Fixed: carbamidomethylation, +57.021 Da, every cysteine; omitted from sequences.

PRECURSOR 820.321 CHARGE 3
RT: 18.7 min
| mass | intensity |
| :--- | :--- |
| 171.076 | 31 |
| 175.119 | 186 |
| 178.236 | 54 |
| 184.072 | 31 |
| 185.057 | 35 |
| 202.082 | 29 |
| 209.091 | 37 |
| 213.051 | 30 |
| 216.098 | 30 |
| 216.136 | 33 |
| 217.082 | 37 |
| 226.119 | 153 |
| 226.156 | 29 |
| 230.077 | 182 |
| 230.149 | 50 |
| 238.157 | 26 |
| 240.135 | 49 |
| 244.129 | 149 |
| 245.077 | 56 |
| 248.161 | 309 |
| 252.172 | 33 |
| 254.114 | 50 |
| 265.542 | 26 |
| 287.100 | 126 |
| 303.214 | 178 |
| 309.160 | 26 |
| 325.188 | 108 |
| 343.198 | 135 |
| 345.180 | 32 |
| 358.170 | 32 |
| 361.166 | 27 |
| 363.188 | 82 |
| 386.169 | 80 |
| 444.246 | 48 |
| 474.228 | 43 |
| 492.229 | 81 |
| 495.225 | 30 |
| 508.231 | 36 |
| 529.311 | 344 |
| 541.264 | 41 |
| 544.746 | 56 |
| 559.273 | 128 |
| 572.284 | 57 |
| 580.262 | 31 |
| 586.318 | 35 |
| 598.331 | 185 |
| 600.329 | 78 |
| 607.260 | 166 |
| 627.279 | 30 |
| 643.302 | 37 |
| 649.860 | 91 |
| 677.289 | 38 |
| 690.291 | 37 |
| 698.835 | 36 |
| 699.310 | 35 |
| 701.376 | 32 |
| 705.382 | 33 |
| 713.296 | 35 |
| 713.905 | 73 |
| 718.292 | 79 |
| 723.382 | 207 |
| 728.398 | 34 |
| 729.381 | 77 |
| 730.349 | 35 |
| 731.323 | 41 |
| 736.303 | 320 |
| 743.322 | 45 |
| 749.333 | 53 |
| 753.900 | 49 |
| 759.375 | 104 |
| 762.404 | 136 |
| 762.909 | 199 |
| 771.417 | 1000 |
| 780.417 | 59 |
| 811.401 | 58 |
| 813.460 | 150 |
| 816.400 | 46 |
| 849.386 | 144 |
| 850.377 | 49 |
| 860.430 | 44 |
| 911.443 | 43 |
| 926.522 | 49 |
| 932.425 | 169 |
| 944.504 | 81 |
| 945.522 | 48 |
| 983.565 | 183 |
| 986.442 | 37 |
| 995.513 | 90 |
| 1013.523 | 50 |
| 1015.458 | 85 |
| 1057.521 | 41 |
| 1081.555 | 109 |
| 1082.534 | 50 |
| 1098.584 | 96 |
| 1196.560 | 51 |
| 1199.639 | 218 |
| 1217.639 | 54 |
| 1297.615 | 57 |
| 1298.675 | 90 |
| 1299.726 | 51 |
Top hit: NDGVKESS[Phospho]ESTNTT[Phospho]IEDEDTK (prob. 15%); or NDGVKESSES[Phospho]TNTT[Phospho]IEDEDTK (prob. 15%); or NDGVKESS[Phospho]ES[Phospho]TNTTIEDEDTK (prob. 10%); or NDGVKESS[Phospho]ESTNT[Phospho]TIEDEDTK (prob. 10%); or none of these (prob. 50%)
The peaks do not settle the modification site.
Annotation (best match):
mz,ion
248.16,y(2) +TK
363.19,y(3) +D
492.23,y(4) +E
607.26,y(5) +D
736.30,y(6) +E
849.39,y(7) +I
230.08,b(2) +ND
287.10,b(3) +G
386.17,b(4) +V
643.30,b(6) +KE
730.35,b(7) +S
230.15,y(2)-H2O
345.18,y(3)-H2O
474.23,y(4)-H2O
718.29,y(6)-H2O
932.43,y(8)-H3PO4
213.05,b(2)-NH3
202.08,a(2)
358.17,a(4)
444.25,int VKES

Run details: The sample is from Mus musculus. Cortex homogenized in ammonium bicarbonate with inhibitors, acetone precipitated, reduced/alkylated (iodoethanol), barocycler trypsin digestion, C18 desalting, PolyMAC phosphopeptide enrichment; nanoLC C18 160-min gradient, Orbitrap Fusion Lumos DDA HCD. Experimental condition: strain: C57; material: sensorimotor cortex homogenate; treatment: monomeric alpha-synuclein (control); time: 3 months post-injection; extract: phosphopeptide enrichment (PolyMAC). Proteolytic enzyme: trypsin. Mass spectrometer Orbitrap Fusion Lumos, fragmentation HCD.